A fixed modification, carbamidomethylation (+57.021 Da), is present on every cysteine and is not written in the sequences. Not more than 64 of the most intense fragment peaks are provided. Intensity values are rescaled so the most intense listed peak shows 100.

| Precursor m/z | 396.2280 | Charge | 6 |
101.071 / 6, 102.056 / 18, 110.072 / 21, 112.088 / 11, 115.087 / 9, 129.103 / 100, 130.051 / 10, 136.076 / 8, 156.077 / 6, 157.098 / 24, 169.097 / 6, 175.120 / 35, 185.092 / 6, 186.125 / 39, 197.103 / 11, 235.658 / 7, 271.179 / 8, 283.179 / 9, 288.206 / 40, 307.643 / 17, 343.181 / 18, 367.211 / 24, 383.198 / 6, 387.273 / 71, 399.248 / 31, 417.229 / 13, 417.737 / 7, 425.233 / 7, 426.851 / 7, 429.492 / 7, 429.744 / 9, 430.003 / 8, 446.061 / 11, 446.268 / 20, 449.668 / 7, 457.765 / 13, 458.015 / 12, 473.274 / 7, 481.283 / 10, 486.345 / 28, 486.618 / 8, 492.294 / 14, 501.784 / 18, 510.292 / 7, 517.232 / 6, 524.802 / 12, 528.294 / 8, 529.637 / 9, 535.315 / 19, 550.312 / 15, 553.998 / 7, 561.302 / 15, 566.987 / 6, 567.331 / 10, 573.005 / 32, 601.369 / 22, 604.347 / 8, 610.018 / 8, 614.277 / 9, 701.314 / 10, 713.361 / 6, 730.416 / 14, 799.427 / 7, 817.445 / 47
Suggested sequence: (ac)-SGRGKQGGKARAKSKSRSSRAGL [very low, 30%]
Annotation:
101.071	imm. Q
102.056	a1
112.088	imm. R-NH3
130.051	b1
343.181	b3
417.229	y8 2+
481.283	y9 2+
492.294	y14 3+
524.802	y10 2+
528.294	b5
553.998	y16 3+
573.005	y17 3+
713.361	b7

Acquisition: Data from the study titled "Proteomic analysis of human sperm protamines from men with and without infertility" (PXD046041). The biological source of the sample is Homo sapiens. Experimental condition: material: sperm; extract: acid-extracted protamines, gel bands of protamine 1 and 2. Enzymatic digestion was performed using chymotrypsin. Data acquired on Orbitrap Fusion Lumos.